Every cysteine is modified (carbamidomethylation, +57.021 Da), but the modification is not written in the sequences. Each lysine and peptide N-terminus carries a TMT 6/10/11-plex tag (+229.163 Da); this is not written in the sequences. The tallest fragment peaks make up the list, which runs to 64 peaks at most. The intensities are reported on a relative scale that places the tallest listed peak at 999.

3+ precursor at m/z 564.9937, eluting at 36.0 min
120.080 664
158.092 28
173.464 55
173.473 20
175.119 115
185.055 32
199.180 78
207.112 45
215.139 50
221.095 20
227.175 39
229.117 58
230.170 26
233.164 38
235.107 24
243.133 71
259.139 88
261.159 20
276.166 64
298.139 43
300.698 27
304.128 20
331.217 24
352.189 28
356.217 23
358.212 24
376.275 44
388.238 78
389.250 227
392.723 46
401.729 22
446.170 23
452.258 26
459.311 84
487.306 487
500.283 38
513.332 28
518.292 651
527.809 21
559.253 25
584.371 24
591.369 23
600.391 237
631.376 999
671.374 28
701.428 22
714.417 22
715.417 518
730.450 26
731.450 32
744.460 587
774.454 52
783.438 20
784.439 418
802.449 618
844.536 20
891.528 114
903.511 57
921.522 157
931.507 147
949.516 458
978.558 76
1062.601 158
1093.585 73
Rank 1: TGVLDSFLIEITR
Confidence: 99%
Runners-up: none close
Mods: only the fixed ones; Elemental formula: C74[13C]4H130N17[15N]O23; Cleavages seen: 12 of 12; From protein: 6-phosphogluconate dehydrogenase, decarboxylating (CTHT_0060270, G0SEZ8); Position in protein: 262-274; Organism: Chaetomium thermophilum; Cleavage: one end was not made by the enzyme; Stretches of unproven order: none
Peak assignments: 631.376: y5 | 120.080: imm. F | 518.292: y4 | 802.449: b6 | 744.460: y6 | 715.417: b5 | 487.306: b3 | 949.516: b7 | 784.439: b6-H2O | 600.391: b4 | 389.250: y3 | 1062.601: b8 | 921.522: a7 | 931.507: b7-H2O | 175.119: y1 | 891.528: y7 | 259.139: y2-NH3 | 459.311: a3 | 388.238: b2 | 199.180: internal-LI-CO | 978.558: y8 | 1093.585: y9 | 243.133: internal-IE | 276.166: y2 | 229.117: internal-LD | 774.454: a6 | 215.139: internal-IT | 207.112: internal-SF-CO | 227.175: internal-LI | 233.164: internal-FL-CO | 500.283: y4-H2O | 158.092: y1-NH3 | 230.170: whole tag | 235.107: internal-SF | 331.217: b1 | 356.217: internal-LIE | 261.159: internal-FL

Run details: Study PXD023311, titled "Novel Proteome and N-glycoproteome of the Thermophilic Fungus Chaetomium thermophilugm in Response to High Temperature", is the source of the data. Species: Thermochaetoides thermophila. The sample: strain: CGMCC 3.17990; material: mycelium; medium: CCM medium; time: 3 days growth; temperature: 30, 50 and 55 °C mixed in one TMT set; fraction: 17. The digest was prepared with trypsin. Peptides were fragmented with HCD and the spectra were recorded on Q Exactive Plus.